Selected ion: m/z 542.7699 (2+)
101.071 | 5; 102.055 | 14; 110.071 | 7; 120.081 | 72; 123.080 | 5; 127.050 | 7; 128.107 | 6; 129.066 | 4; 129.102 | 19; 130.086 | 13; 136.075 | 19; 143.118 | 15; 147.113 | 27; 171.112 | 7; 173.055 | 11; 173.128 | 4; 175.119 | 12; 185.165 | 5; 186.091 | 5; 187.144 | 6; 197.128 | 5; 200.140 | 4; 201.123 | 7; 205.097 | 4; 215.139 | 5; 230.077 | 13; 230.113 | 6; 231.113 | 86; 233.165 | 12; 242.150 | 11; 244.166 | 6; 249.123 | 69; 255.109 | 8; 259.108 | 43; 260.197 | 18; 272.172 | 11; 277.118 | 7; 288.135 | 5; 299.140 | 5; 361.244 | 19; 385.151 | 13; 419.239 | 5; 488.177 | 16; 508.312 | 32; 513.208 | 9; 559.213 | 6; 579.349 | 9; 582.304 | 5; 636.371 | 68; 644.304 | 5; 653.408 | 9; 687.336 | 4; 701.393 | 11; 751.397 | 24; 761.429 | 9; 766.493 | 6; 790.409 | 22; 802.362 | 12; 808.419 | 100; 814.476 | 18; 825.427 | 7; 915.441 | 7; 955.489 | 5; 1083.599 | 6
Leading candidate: EFGDGAFTLK [almost certain]
Calculated mass: 1083.5237 Da; Precursor mass error: +1.4 ppm; Intensity explained: 63%; Backbone bonds with an ion: 9 of 9; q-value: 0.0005
Peaks accounted for:
101.071 | 5 [internal GA-CO]; 102.055 | 14 [a1]; 110.071 | 7 [?]; 120.081 | 72 [imm F]; 123.080 | 5 [?]; 127.050 | 7 [?]; 128.107 | 6 [?]; 129.066 | 4 [internal GA]; 129.102 | 19 [y1-H2O]; 130.086 | 13 [y1-NH3]; 136.075 | 19 [?]; 143.118 | 15 [?]; 147.113 | 27 [y1]; 171.112 | 7 [?]; 173.055 | 11 [internal GD]; 173.128 | 4 [?]; 175.119 | 12 [?]; 185.165 | 5 [?]; 186.091 | 5 [?]; 187.144 | 6 [internal TL-CO]; 197.128 | 5 [internal TL-H2O]; 200.140 | 4 [?]; 201.123 | 7 [?]; 205.097 | 4 [internal FG]; 215.139 | 5 [internal TL]; 230.077 | 13 [internal GDG]; 230.113 | 6 [?]; 231.113 | 86 [?]; 233.165 | 12 [?]; 242.150 | 11 [?]; 244.166 | 6 [?]; 249.123 | 69 [a2]; 255.109 | 8 [?]; 259.108 | 43 [b2-H2O]; 260.197 | 18 [y2]; 272.172 | 11 [?]; 277.118 | 7 [b2]; 288.135 | 5 [?]; 299.140 | 5 [?]; 361.244 | 19 [y3]; 385.151 | 13 [?]; 419.239 | 5 [?]; 488.177 | 16 [b5-H2O]; 508.312 | 32 [y4]; 513.208 | 9 [?]; 559.213 | 6 [b6-H2O]; 579.349 | 9 [y5]; 582.304 | 5 [?]; 636.371 | 68 [y6]; 644.304 | 5 [?]; 653.408 | 9 [?]; 687.336 | 4 [?]; 701.393 | 11 [?]; 751.397 | 24 [y7]; 761.429 | 9 [?]; 766.493 | 6 [?]; 790.409 | 22 [y8-H2O]; 802.362 | 12 [?]; 808.419 | 100 [y8]; 814.476 | 18 [?]; 825.427 | 7 [?]; 915.441 | 7 [?]; 955.489 | 5 [y9]; 1083.599 | 6 [?]

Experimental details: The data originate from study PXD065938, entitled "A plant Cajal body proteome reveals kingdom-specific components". Species: Nicotiana benthamiana. Sample details: material: leaf nuclear fractions and isolated Cajal bodies; extract: fluorescence-activated sorted nuclei and particles, crosslink reversed; method: label-free, Orbitrap Exploris 480, top20 HCD; pooled peak list. For digestion, trypsin was used. Processing: isotope clusters collapsed and converted to charge 1; other peaks left as measured.